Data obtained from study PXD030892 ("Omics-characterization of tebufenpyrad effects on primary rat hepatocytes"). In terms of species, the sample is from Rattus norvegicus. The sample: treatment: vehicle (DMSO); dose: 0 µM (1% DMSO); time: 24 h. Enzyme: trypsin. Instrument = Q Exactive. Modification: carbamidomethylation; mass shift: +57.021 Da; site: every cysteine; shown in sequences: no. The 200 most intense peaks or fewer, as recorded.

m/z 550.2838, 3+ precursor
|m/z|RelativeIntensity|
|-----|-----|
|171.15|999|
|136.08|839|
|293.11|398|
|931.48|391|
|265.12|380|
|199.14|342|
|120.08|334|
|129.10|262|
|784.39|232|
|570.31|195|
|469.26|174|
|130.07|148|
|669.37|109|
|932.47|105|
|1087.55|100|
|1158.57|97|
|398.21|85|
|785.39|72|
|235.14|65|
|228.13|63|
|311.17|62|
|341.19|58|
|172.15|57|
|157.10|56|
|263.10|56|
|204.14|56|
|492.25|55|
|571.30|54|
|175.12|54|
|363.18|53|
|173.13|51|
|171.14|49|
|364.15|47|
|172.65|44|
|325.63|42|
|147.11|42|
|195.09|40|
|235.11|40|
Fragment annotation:
y1+ +K: 147.11
y2+ +G: 204.14
y3+ +H: 341.19
y4+ +G: 398.21
y5+ +A: 469.26
y6+ +T: 570.31
y7+ +V: 669.37
y8+ +D: 784.39
y9+ +F: 931.48
y11+ +GV: 1087.55
b2+ +VV: 199.14
y1-H2O+: 129.10
a2+: 171.15
int. GV: 157.10
int. GH: 195.09
int. AGV: 228.13
int. FD-CO: 235.11
int. FD: 263.10
int. YE-CO: 265.12
int. YE: 293.11
int. YEA: 364.15
F immonium: 120.08
Y immonium: 136.08
a2+ isotope: 172.15
y8+ isotope: 785.39
Rank 1: VVYEAGVFDVTAGHGK [0.99]
Molecular formula: C75H113N19O23; Share of listed intensity explained: 86%; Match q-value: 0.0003; Protein match: Dihydropyrimidinase (Dpys, Q63150); Protein positions: 446-461; Organism: Rattus norvegicus; Precursor neutral mass: 1647.830 Da